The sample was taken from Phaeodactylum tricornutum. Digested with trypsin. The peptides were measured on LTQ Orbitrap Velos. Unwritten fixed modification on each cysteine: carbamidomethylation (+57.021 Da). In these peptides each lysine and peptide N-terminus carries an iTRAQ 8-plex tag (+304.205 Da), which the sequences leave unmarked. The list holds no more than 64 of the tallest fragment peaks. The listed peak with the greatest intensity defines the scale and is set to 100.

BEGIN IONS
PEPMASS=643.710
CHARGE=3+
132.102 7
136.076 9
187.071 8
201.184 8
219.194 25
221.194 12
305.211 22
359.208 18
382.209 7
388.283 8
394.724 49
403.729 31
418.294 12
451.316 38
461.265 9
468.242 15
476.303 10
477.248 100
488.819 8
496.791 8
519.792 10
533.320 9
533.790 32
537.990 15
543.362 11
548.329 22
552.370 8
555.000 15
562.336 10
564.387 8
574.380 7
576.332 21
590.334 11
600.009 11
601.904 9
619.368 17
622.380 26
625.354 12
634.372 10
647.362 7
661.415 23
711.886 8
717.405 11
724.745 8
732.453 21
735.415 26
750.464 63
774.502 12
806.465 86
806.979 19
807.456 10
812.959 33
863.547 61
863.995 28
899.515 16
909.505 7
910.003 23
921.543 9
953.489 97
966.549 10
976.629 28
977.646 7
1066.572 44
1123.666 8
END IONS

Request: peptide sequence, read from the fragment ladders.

The 3+ precursor at m/z 643.710 corresponds to a neutral mass of 1928.108 Da.

In the y series, reading runs from the C-terminus and begins at water plus a proton (19.018):
y1 132.102: +113.084 = L/I
y(n) 750.464: +618.362 = a gap (could be K(+304.21) + W, in either order)
y(n) 863.547: +113.083 = L/I
y(n) 976.629: +113.082 = L/I
y(n) 1123.666: +147.037 = M(+15.99)
Spacing between the final y ion and MH+: 805.45 = unidentified residues

b ladder (N-terminus first), start = proton (1.007):
b1 418.294: +417.287 = L/I with the terminal +304.21
b2 533.320: +115.026 = D
b3 634.372: +101.052 = T
b4 735.415: +101.043 = T
b6 953.489: +218.074 = a gap (could be A + M(+15.99), or M + S, in either order)
b7 1066.572: +113.083 = L/I

b 735.415 plus y 1123.666 differs from the neutral mass plus two protons by 71.04 = A

So far the sequence reads LDTTAM(+15.99)LL<618.362>L, with masses in place of the unread parts. Each L may be isoleucine.

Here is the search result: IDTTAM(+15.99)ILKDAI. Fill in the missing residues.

The gap of 618.362 is K(+304.21)DA, calculated 618.364.
Its calculated mass is 1928.111 Da, and the precursor gives 1928.108.

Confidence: 0.99
Peak assignments: y1 = 132.102, y4 = 750.464, y5 = 863.547, y6 = 976.629, y6(2+) = 488.819, y7 = 1123.666, y7(2+) = 562.336, b1 = 418.294, b2 = 533.320, b3 = 634.372, b4 = 735.415, b6 = 953.489, b7 = 1066.572, b10(2+) = 863.995, b11(2+) = 899.515, y4-H2O = 732.453, b4-H2O = 717.405, precursor-CH4SO(3+) = 622.380, internal DA = 187.071, internal KD = 548.329, internal KDA = 619.368, internal LKD = 661.415, internal ILKD = 774.502, intact tag = 305.211